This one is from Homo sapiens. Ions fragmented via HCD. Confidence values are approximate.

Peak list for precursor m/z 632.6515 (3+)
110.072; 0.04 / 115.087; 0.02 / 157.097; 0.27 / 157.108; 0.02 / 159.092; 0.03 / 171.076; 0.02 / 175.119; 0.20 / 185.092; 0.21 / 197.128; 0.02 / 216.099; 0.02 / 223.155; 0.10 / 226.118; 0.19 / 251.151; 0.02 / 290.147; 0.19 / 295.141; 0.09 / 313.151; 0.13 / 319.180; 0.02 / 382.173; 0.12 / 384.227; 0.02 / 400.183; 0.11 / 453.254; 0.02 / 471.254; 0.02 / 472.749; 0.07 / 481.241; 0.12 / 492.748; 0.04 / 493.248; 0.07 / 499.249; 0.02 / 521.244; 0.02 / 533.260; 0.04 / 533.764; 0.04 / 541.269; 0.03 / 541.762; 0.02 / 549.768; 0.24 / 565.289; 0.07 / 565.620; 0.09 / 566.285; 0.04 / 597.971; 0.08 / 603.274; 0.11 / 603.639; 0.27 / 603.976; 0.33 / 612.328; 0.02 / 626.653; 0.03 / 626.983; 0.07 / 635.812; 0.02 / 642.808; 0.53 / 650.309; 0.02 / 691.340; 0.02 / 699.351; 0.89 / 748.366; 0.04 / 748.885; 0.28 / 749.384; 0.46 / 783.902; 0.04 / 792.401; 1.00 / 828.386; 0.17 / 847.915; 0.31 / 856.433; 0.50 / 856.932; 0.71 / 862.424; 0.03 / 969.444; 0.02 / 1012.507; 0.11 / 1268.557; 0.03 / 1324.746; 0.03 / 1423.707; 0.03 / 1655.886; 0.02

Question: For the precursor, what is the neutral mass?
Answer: It comes to 1894.933 Da, via (m/z − 1.00728) × 3.

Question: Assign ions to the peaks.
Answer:
175.119 y1
290.147 y2
603.274 y5
828.386 y7
492.748 y8 2+
549.768 y9 2+
642.808 y10 2+
699.351 y11 2+
748.885 y12 2+
792.401 y13 2+
856.433 y14 2+
603.639 y15 3+
185.092 b2
313.151 b3
400.183 b4
499.249 b5
157.108 y1-H2O
847.915 y14-NH3 2+
295.141 b3-H2O
382.173 b4-H2O
481.241 b5-H2O
157.097 a2
471.254 a5
626.653 precursor-H2O 3+
216.099 QS internal
226.118 PQ internal
159.092 immonium W
603.976 y15 3+ 13C
749.384 y12 2+ 13C
856.932 y14 2+ 13C

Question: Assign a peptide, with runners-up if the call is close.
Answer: SPQSVLWNRPQPSEDR
Estimated confidence: secure, 99%